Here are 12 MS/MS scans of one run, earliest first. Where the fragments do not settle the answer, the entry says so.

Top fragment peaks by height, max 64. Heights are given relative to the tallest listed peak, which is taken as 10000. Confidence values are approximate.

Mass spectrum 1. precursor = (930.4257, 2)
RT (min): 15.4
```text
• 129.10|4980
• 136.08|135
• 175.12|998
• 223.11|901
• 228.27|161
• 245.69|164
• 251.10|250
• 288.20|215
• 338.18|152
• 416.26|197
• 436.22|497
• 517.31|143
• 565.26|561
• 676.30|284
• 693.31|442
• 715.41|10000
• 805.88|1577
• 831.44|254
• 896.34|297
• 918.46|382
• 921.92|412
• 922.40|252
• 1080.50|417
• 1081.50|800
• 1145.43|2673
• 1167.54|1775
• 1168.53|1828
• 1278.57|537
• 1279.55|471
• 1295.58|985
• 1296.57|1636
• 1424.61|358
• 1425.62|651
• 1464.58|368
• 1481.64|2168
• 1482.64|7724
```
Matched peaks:
* 136.08 = imm. Y
* 175.12 = y(1)
* 223.11 = a(2)
* 251.10 = b(2)
* 288.20 = y(2)
* 416.26 = y(3)
* 436.22 = b(4)
* 517.31 = y(4)
* 565.26 = b(5)
* 676.30 = b(6)-NH3
* 693.31 = b(6)
* 715.41 = y(6)
* 921.92 = p-NH3++
* 1080.50 = y(9)
* 1145.43 = b(10)
* 1167.54 = y(10)
* 1278.57 = y(11)-NH3
* 1295.58 = y(11)
* 1424.61 = y(12)
* 1481.64 = y(13)
First choice: SYKGEQSM(diox)SDPTTQLR
Assignment confidence: very likely
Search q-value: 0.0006 | Residues the ladder does not order: S1-Y2, M8-D10, P11-T12

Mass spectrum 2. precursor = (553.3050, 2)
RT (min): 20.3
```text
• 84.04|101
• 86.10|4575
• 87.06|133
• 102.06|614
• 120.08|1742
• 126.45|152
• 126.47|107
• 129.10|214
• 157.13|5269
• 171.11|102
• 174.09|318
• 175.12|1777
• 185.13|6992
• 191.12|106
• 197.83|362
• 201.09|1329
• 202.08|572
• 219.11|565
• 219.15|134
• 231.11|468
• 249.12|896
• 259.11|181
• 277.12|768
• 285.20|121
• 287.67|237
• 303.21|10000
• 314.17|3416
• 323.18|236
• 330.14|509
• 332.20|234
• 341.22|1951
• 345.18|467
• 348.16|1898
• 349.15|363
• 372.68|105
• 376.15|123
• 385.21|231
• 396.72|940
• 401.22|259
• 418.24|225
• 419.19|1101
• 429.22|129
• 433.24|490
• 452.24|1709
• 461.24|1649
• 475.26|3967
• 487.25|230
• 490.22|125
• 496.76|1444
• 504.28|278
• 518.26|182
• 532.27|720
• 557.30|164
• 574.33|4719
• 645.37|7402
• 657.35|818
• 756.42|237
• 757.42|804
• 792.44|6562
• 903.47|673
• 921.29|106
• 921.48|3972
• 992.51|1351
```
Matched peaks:
* 84.04 = imm. E-H2O
* 86.10 = imm. L/I
* 102.06 = imm. E
* 120.08 = imm. F
* 157.13 = a(2)
* 171.11 = internal-AV
* 175.12 = y(1)
* 185.13 = b(2)
* 191.12 = internal-FA-CO
* 201.09 = internal-AE
* 219.11 = internal-FA
* 249.12 = internal-EF-CO
* 259.11 = internal-EF-H2O
* 277.12 = internal-EF
* 285.20 = y(2)-H2O
* 287.67 = y(5)++
* 303.21 = y(2)
* 314.17 = b(3)
* 323.18 = y(6)++
* 330.14 = internal-AEF-H2O
* 348.16 = internal-AEF
* 396.72 = y(7)++
* 401.22 = y(3)-NH3
* 418.24 = y(3)
* 419.19 = internal-AEFA
* 433.24 = a(4)
* 452.24 = y(8)-H2O++
* 461.24 = b(4)
* 475.26 = y(4)
* 496.76 = y(9)++
* 504.28 = a(5)
* 532.27 = b(5)
* 557.30 = y(5)-NH3
* 574.33 = y(5)
* 645.37 = y(6)
* 792.44 = y(7)
* 903.47 = y(8)-H2O
* 921.48 = y(8)
* 992.51 = y(9)
First choice: LAEFAVGDKR
Assignment confidence: near certain
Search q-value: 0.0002 | Residues the ladder does not order: none

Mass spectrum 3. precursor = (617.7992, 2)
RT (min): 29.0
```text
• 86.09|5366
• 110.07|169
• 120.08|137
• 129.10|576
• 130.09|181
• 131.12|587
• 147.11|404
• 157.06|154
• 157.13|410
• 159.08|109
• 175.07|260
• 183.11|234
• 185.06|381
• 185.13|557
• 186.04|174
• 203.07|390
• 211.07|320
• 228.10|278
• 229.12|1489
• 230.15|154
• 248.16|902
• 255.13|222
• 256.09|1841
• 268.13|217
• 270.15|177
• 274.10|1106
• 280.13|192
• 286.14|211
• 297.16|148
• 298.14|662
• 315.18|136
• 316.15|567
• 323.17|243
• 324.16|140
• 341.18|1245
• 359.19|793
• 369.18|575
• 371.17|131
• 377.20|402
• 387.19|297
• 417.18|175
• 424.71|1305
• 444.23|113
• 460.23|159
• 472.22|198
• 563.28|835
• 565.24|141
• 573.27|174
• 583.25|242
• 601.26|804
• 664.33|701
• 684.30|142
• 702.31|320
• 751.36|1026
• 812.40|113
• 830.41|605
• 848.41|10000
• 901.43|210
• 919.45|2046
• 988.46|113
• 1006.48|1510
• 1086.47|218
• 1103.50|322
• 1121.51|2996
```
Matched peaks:
* 86.09 = imm. L/I
* 129.10 = y(1)-H2O
* 130.09 = y(1)-NH3
* 147.11 = y(1)
* 159.08 = internal-SA
* 175.07 = internal-N(deam)S-CO
* 185.06 = internal-N(deam)S-H2O
* 203.07 = internal-N(deam)S
* 229.12 = b(2)
* 230.15 = y(2)-H2O
* 248.16 = y(2)
* 256.09 = internal-N(deam)SA-H2O
* 268.13 = internal-PST-H2O
* 274.10 = internal-N(deam)SA
* 286.14 = internal-PST
* 298.14 = b(3)-H2O
* 316.15 = b(3)
* 324.16 = y(5)-NH3++
* 359.19 = y(3)-H2O
* 369.18 = b(4)-H2O
* 377.20 = y(3)
* 387.19 = b(4)
* 417.18 = internal-TWE
* 424.71 = y(7)++
* 460.23 = y(8)++
* 472.22 = internal-PSTW
* 563.28 = y(4)
* 601.26 = internal-PSTWE
* 664.33 = y(5)
* 702.31 = internal-PSTWET
* 751.36 = y(6)
* 830.41 = y(7)-H2O
* 848.41 = y(7)
* 901.43 = y(8)-H2O
* 919.45 = y(8)
* 988.46 = y(9)-H2O
* 1006.48 = y(9)
* 1103.50 = y(10)-H2O
* 1121.51 = y(10)
First choice: LN(deam)SAPSTWETK
Assignment confidence: near certain
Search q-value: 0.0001 | Residues the ladder does not order: none

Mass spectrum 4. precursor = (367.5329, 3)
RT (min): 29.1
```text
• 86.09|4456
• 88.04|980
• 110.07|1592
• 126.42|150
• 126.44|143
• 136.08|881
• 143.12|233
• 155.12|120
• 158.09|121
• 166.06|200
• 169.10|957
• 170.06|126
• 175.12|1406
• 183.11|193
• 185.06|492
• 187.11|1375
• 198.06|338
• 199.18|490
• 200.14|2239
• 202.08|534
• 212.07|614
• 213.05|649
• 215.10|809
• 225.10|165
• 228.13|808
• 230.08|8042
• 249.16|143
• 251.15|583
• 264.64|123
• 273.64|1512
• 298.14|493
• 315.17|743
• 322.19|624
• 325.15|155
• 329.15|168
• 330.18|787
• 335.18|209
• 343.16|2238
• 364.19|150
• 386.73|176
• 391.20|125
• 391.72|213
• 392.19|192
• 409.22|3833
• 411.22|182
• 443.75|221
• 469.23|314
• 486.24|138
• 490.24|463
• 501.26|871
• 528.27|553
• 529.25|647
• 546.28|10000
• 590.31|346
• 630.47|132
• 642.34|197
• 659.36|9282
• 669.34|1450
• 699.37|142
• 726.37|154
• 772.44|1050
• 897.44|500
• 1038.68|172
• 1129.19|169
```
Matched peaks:
* 86.09 = imm. L/I
* 110.07 = imm. H
* 158.09 = y(1)-NH3
* 175.12 = y(1)
* 187.11 = a(2)
* 200.14 = internal-NI-CO
* 202.08 = internal-N(deam)N-CO
* 215.10 = b(2)
* 225.10 = internal-HS
* 228.13 = internal-NI
* 230.08 = internal-N(deam)N
* 251.15 = internal-IH
* 264.64 = y(4)-H2O++
* 273.64 = y(4)++
* 322.19 = y(2)
* 329.15 = b(3)
* 330.18 = y(5)++
* 343.16 = internal-N(deam)NI
* 386.73 = y(6)++
* 391.20 = y(3)-H2O
* 392.19 = y(3)-NH3
* 409.22 = y(3)
* 443.75 = y(7)++
* 501.26 = y(8)++
* 528.27 = y(4)-H2O
* 529.25 = y(4)-NH3
* 546.28 = y(4)
* 642.34 = y(5)-NH3
* 659.36 = y(5)
* 772.44 = y(6)
First choice: VN(deam)NIIHSFR
Assignment confidence: near certain
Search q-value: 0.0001 | Residues the ladder does not order: none

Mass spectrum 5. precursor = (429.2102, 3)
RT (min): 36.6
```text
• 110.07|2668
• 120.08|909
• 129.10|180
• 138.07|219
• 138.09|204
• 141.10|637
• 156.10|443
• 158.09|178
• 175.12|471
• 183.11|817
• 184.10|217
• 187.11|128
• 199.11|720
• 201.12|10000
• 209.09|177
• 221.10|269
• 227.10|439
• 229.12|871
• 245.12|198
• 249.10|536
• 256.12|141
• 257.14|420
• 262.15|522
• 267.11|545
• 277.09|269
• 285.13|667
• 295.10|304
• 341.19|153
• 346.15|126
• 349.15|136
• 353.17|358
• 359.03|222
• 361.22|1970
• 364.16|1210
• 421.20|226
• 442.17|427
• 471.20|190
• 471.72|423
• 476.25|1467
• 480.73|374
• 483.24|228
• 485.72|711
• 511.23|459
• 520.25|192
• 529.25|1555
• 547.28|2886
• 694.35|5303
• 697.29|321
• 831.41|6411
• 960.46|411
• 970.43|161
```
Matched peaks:
* 110.07 = imm. H
* 120.08 = imm. F
* 158.09 = y(1)-NH3
* 175.12 = y(1)
* 187.11 = internal-VS
* 199.11 = internal-PE-CO
* 201.12 = a(2)
* 209.09 = internal-PE-H2O
* 227.10 = internal-PE
* 229.12 = b(2)
* 245.12 = y(2)-NH3
* 249.10 = internal-EH-H2O
* 257.14 = internal-HF-CO
* 262.15 = y(2)
* 267.11 = internal-EH
* 285.13 = internal-HF
* 346.15 = internal-PEH-H2O
* 353.17 = y(9)+++
* 361.22 = y(3)
* 364.16 = internal-PEH
* 471.20 = internal-HFAD
* 471.72 = y(8)-H2O++
* 476.25 = y(4)
* 480.73 = y(8)++
* 520.25 = y(9)-H2O++
* 529.25 = y(9)++
* 547.28 = y(5)
* 694.35 = y(6)
* 697.29 = internal-PEHFAD
* 831.41 = y(7)
* 960.46 = y(8)
First choice: DLPEHFADVSR
Assignment confidence: near certain
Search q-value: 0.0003 | Residues the ladder does not order: D1-L2

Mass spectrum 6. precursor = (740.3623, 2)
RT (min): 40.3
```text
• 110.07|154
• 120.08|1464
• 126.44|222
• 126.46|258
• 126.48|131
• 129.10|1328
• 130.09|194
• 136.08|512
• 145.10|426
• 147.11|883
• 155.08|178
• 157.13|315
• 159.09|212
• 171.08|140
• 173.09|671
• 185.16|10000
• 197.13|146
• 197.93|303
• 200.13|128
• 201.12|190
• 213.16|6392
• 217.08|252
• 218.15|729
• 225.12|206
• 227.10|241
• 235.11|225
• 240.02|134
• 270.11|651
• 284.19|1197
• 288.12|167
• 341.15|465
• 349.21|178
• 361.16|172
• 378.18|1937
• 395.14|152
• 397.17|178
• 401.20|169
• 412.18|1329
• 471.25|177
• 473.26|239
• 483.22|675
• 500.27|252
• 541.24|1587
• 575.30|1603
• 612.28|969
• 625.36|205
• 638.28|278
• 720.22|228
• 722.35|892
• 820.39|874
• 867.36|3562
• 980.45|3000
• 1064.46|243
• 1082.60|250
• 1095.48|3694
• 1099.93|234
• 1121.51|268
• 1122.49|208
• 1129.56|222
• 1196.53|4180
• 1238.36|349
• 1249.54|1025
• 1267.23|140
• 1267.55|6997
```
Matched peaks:
* 129.10 = y(1)-H2O
* 130.09 = y(1)-NH3
* 136.08 = imm. Y
* 145.10 = internal-AT-CO
* 147.11 = y(1)
* 155.08 = internal-AT-H2O
* 173.09 = internal-AT
* 185.16 = a(2)
* 201.12 = y(2)-NH3
* 213.16 = b(2)
* 217.08 = internal-TD
* 218.15 = y(2)
* 235.11 = internal-AY
* 270.11 = internal-ATD-H2O
* 284.19 = b(3)
* 288.12 = internal-ATD
* 361.16 = y(3)-NH3
* 378.18 = y(3)
* 500.27 = b(5)
* 541.24 = y(4)
* 612.28 = y(5)
* 867.36 = y(8)
* 980.45 = y(9)
* 1095.48 = y(10)
* 1196.53 = y(11)
* 1249.54 = y(12)-H2O
* 1267.55 = y(12)
First choice: VIATDLN(-nh3)GTAYC(cam)AK
Assignment confidence: likely

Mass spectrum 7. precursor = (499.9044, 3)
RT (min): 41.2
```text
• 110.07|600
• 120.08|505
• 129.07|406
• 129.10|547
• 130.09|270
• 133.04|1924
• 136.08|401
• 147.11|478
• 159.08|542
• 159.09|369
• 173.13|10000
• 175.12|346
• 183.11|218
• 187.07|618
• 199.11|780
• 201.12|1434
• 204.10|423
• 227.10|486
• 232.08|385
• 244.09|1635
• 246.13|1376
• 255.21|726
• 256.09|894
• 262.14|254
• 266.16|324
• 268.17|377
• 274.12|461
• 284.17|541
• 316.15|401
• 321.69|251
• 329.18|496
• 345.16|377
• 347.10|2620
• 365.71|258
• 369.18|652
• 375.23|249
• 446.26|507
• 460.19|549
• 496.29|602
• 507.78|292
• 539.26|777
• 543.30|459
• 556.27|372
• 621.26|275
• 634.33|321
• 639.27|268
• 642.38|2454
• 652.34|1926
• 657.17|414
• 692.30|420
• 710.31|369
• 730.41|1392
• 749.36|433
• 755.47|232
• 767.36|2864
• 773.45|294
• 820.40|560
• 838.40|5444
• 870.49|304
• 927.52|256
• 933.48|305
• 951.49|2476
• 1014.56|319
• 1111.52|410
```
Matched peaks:
* 110.07 = imm. H
* 129.10 = y(1)-H2O
* 130.09 = y(1)-NH3
* 133.04 = imm. C(cam)
* 147.11 = y(1)
* 159.08 = internal-GT
* 173.13 = a(2)
* 183.11 = b(2)-H2O
* 187.07 = internal-DA
* 201.12 = b(2)
* 232.08 = internal-AC(cam)
* 246.13 = internal-C(cam)L-CO
* 256.09 = internal-D(-h2o)GT
* 266.16 = y(2)-H2O
* 274.12 = internal-C(cam)L
* 284.17 = y(2)
* 316.15 = b(3)
* 345.16 = internal-AC(cam)L
* 347.10 = internal-DAC(cam)
* 369.18 = b(4)-H2O
* 460.19 = internal-IDAC(cam)
* 539.26 = y(5)
* 556.27 = y(10)++
* 634.33 = y(6)-H2O
* 652.34 = y(6)
* 749.36 = y(7)-H2O
* 767.36 = y(7)
* 820.40 = y(8)-H2O
* 838.40 = y(8)
* 933.48 = y(9)-H2O
* 951.49 = y(9)
* 1111.52 = y(10)
First choice: SIDAC(cam)LADLD(-h2o)GTHK
Assignment confidence: likely
Other possibilities: SIDAC(cam)LADLDGT(-h2o)HK - long shot

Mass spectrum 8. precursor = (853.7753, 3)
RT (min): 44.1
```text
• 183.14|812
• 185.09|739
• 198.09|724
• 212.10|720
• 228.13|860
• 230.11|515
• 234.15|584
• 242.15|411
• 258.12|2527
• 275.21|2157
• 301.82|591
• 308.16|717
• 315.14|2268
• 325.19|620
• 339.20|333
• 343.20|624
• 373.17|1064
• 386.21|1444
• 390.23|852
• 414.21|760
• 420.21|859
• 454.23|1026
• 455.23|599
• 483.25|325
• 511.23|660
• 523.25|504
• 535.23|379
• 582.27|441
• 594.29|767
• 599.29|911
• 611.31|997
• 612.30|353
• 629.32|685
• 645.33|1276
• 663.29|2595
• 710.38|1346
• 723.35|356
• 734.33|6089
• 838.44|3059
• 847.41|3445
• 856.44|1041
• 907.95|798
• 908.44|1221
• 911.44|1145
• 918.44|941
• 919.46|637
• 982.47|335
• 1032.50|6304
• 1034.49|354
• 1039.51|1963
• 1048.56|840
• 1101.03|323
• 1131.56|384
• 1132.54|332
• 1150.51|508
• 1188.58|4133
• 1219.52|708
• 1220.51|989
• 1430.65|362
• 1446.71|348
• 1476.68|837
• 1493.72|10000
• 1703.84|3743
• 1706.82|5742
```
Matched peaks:
* 212.10 = b(2)-H2O
* 230.11 = b(2)
* 275.21 = y(2)
* 325.19 = b(3)-H2O
* 339.20 = internal-QPL
* 343.20 = b(3)
* 390.23 = y(3)
* 454.23 = b(4)-NH3
* 611.31 = b(6)-H2O
* 612.30 = b(6)-NH3
* 629.32 = b(6)
* 710.38 = b(7)-H2O
* 838.44 = b(8)-H2O
* 856.44 = b(8)
* 907.95 = y(17)-NH3++
* 911.44 = y(8)
* 982.47 = y(9)
* 1039.51 = y(10)
* 1048.56 = b(10)-H2O
* 1476.68 = y(14)-NH3
* 1493.72 = y(14)
* 1703.84 = y(16)
First choice: QTIQSAVQPLPTQQGAGTFSEN(deam)KK
Assignment confidence: very likely
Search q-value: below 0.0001 | Residues the ladder does not order: Q1-T2, Q4-A6, V7-Q8, P9-L10, P11-Q14, G17-E21

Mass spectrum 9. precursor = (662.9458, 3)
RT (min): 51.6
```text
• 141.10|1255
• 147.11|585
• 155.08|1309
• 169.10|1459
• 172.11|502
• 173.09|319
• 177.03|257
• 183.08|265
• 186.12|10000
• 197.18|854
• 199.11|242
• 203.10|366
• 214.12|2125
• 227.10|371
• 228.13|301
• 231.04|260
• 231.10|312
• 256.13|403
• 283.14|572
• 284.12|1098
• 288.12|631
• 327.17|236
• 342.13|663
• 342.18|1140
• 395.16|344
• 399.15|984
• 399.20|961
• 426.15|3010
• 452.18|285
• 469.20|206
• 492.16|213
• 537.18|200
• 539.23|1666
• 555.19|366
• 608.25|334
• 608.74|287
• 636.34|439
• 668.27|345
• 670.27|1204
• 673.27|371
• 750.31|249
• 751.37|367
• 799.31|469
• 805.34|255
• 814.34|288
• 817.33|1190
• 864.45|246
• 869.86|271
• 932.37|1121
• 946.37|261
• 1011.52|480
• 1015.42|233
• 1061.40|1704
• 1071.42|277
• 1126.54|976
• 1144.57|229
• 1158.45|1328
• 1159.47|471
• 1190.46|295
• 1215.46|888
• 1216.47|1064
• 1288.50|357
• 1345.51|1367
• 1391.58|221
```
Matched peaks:
* 147.11 = y(1)
* 186.12 = a(2)
* 214.12 = b(2)
* 284.12 = internal-EGP
* 288.12 = internal-TEG
* 342.13 = internal-PED
* 342.18 = b(3)
* 399.15 = internal-GPED
* 537.18 = y(2)-H2O
* 555.19 = y(2)
* 668.27 = y(3)
* 799.31 = y(4)
* 946.37 = y(5)
* 1061.40 = y(6)
* 1190.46 = y(7)
First choice: NVQATEGPEDFMIC(gsh)K
Assignment confidence: very likely
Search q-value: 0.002 | Residues the ladder does not order: N1-V2, A4-P8

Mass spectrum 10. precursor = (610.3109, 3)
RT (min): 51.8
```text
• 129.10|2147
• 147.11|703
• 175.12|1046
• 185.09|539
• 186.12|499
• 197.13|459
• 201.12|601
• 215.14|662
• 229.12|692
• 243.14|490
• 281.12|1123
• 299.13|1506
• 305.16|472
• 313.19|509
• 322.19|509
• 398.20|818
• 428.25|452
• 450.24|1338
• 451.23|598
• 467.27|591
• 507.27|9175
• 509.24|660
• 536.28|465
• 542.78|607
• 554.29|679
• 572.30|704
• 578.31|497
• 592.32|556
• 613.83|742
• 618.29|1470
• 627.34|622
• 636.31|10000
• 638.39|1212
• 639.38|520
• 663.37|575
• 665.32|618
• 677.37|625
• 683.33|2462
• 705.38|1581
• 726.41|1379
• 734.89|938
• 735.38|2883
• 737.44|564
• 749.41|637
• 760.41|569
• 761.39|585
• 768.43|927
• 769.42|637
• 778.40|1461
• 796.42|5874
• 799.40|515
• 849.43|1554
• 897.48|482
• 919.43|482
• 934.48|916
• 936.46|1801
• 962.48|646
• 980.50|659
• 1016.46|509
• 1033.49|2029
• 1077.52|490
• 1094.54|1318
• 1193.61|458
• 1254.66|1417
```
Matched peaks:
* 175.12 = y(1)
* 185.09 = internal-PS
* 201.12 = internal-VE-CO
* 215.14 = a(2)
* 229.12 = internal-VE
* 243.14 = b(2)
* 281.12 = internal-PSN-H2O
* 299.13 = internal-PSN
* 305.16 = y(2)-NH3
* 322.19 = y(2)
* 398.20 = internal-PSNV
* 450.24 = y(4)
* 467.27 = b(4)-H2O
* 507.27 = y(5)
* 536.28 = b(5)-H2O
* 554.29 = b(5)
* 618.29 = y(6)-H2O
* 636.31 = y(6)
* 665.32 = b(6)-H2O
* 683.33 = b(6)
* 735.38 = y(7)
* 768.43 = a(7)
* 778.40 = b(7)-H2O
* 796.42 = b(7)
* 849.43 = y(8)
* 919.43 = y(9)-NH3
* 936.46 = y(9)
* 962.48 = b(9)-H2O
* 980.50 = b(9)
* 1016.46 = y(10)-NH3
* 1033.49 = y(10)
* 1077.52 = b(10)-NH3
* 1094.54 = b(10)
* 1193.61 = b(11)
First choice: EINKS(-h2o)ELPSNVEGGAFR
Assignment confidence: toss-up
Other possibilities: EINKSE(-h2o)LPSNVEGGAFR - long shot; E(-h2o)INKSELPSNVEGGAFR - long shot

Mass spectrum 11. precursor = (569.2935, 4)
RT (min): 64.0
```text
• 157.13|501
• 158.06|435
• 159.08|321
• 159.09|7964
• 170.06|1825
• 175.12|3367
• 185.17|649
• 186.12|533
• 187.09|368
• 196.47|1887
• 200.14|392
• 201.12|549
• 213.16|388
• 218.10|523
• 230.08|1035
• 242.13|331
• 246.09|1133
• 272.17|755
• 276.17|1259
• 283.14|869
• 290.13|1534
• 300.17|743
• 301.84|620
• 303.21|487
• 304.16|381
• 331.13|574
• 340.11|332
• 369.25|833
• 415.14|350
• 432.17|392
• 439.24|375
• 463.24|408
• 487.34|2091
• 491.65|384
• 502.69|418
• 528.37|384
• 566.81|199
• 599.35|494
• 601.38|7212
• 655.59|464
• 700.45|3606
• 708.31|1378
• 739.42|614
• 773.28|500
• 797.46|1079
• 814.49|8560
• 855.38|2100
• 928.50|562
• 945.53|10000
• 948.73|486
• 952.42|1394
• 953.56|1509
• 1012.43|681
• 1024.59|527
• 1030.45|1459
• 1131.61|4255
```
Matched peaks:
* 159.09 = imm. W
* 175.12 = y(1)
* 200.14 = y(3)-NH3++
* 246.09 = internal-MN
* 272.17 = internal-IW-CO
* 276.17 = b(2)
* 300.17 = internal-IW
* 303.21 = y(2)
* 331.13 = internal-N(deam)TN
* 432.17 = internal-WMN
* 439.24 = b(3)
* 487.34 = y(4)
* 601.38 = y(5)
* 700.45 = y(6)
* 797.46 = y(7)-NH3
* 814.49 = y(7)
* 928.50 = y(8)-NH3
* 945.53 = y(8)
* 1030.45 = b(8)
* 1131.61 = y(9)
First choice: FKYFN(deam)TNNIWMNVNAIKR
Assignment confidence: long shot
Other possibilities: FKYFNTN(deam)NIWMNVNAIKR - long shot; FKYFNTNN(deam)IWMNVNAIKR - long shot

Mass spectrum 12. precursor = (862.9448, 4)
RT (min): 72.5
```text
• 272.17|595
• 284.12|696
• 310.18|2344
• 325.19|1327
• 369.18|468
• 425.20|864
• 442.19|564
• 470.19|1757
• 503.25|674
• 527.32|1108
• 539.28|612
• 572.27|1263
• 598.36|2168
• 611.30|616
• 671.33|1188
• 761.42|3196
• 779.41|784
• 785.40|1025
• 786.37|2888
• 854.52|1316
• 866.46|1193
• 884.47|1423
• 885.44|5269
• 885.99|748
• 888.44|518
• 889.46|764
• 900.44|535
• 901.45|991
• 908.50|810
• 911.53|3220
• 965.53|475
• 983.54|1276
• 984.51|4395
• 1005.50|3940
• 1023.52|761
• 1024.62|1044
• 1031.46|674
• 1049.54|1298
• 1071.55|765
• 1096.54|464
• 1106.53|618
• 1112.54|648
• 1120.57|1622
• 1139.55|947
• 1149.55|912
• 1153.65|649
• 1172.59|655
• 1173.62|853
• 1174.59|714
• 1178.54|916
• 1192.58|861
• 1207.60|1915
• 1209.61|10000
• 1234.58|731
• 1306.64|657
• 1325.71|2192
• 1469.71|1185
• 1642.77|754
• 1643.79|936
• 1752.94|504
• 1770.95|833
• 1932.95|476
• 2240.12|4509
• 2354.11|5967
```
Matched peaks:
* 284.12 = internal-PEG
* 310.18 = y(2)
* 325.19 = internal-PQV
* 425.20 = y(3)
* 470.19 = internal-PEGGE
* 527.32 = b(5)
* 539.28 = internal-PQVVD
* 572.27 = y(4)
* 598.36 = b(6)
* 671.33 = y(5)
* 786.37 = y(6)
* 885.44 = y(7)
* 885.99 = b(17)++
* 984.51 = y(8)
* 1120.57 = b(22)++
* 1192.58 = y(10)-NH3
* 1209.61 = y(10)
* 1752.94 = b(17)-H2O
* 1770.95 = b(17)
* 2240.12 = b(22)
First choice: AKDLVAPGPGKLQ(deam)MVYTPEGGEPQVVDVFDYK
Assignment confidence: likely
Other possibilities: AKDLVAPGPGKLQMVYTPEGGEPQVVDVFDYK with an M+1 precursor - long shot

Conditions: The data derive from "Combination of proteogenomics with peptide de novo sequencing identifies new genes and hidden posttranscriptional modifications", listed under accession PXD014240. Species of origin: Sordaria macrospora. Conditions of this sample: strain: R19027 (wild type); genotype: wild type; genome: PRJNA391581; material: mycelium; time: 7 days; medium: BMM liquid medium; method: trypsin digestion, pH 8. Enzymatic digestion was performed using trypsin.